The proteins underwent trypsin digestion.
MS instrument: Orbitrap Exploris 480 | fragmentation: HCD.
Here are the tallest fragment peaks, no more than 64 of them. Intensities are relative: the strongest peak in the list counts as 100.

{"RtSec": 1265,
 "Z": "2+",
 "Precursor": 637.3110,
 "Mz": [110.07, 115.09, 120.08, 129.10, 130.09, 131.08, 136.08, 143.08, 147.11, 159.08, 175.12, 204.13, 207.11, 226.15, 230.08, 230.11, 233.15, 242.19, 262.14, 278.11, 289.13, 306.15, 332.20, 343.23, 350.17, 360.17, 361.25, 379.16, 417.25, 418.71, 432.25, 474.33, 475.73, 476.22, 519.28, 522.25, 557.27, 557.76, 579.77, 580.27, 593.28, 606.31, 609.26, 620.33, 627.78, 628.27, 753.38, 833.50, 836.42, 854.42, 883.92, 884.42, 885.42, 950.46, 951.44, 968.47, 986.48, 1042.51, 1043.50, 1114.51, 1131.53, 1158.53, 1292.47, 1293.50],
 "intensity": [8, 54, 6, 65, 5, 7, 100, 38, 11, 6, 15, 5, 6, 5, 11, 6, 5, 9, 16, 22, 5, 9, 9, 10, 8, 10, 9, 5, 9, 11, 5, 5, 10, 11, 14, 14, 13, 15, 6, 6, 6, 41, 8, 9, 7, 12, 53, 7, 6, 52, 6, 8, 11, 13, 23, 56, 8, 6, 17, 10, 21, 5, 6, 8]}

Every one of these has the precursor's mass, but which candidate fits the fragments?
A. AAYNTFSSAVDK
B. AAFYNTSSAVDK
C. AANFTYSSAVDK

A, AAYNTFSSAVDK.

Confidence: 99%
Ions assigned: 115.09 (a2) | 120.08 (immonium F) | 129.10 (y1-H2O) | 130.09 (y1-NH3) | 131.08 (internal SA-CO) | 136.08 (immonium Y) | 143.08 (b2) | 147.11 (y1) | 159.08 (internal SA) | 262.14 (y2) | 278.11 (internal YN) | 306.15 (b3) | 379.16 (internal YNT) | 418.71 (y8-H2O++) | 432.25 (y4) | 475.73 (y9-H2O++) | 476.22 (y9-NH3++) | 519.28 (y5) | 557.27 (y10-H2O++) | 557.76 (y10-NH3++) | 593.28 (y11-NH3++) | 606.31 (y6) | 753.38 (y7) | 836.42 (y8-H2O) | 854.42 (y8) | 950.46 (y9-H2O) | 951.44 (y9-NH3) | 968.47 (y9) | 1114.51 (y10-NH3) | 1131.53 (y10)